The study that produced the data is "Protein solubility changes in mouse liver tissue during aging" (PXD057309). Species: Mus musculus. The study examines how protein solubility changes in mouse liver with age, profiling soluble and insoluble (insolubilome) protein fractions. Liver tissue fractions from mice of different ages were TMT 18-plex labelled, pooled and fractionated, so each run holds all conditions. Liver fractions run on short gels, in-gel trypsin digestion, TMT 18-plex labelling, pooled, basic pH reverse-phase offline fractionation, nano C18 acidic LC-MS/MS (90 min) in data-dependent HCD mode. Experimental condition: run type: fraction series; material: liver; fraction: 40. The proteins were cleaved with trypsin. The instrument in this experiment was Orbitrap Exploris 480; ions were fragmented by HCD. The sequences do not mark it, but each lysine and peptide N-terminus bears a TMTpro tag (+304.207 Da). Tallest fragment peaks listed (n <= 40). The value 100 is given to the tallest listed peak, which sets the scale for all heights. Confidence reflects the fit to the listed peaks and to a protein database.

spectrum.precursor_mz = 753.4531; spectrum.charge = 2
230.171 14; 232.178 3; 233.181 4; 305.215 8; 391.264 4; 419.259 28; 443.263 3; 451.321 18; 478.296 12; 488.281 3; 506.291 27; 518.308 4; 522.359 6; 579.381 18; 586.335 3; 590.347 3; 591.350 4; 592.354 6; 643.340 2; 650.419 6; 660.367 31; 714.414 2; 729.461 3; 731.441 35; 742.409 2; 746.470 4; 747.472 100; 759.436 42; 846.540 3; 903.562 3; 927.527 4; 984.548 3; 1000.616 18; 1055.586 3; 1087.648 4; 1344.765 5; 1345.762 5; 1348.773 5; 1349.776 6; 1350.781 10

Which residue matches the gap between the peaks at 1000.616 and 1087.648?
Here the gap is 87.032, a match for serine (S) with its residue mass of 87.032.

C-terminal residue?
K, that is, lysine.

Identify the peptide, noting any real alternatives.
NSPGVPAGAK
Estimated probability: 0.99
Also possible: none

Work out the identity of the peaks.
305.215 [whole tag]; 391.264 [a1]; 419.259 [b1]; 451.321 [y1]; 478.296 [a2]; 488.281 [b2-H2O]; 506.291 [b2]; 522.359 [y2]; 579.381 [y3]; 643.340 [b4-NH3]; 650.419 [y4]; 660.367 [b4]; 731.441 [a5]; 742.409 [b5-NH3]; 747.472 [y5]; 759.436 [b5]; 846.540 [y6]; 903.562 [y7]; 927.527 [b7]; 984.548 [b8]; 1000.616 [y8]; 1055.586 [b9]; 1087.648 [y9]

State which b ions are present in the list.
b1, b2, b4, b5, b7, b8 and b9.

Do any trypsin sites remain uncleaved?
Missed cleavages: none.

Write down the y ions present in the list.
y1, y2, y3, y4, y5, y6, y7, y8 and y9.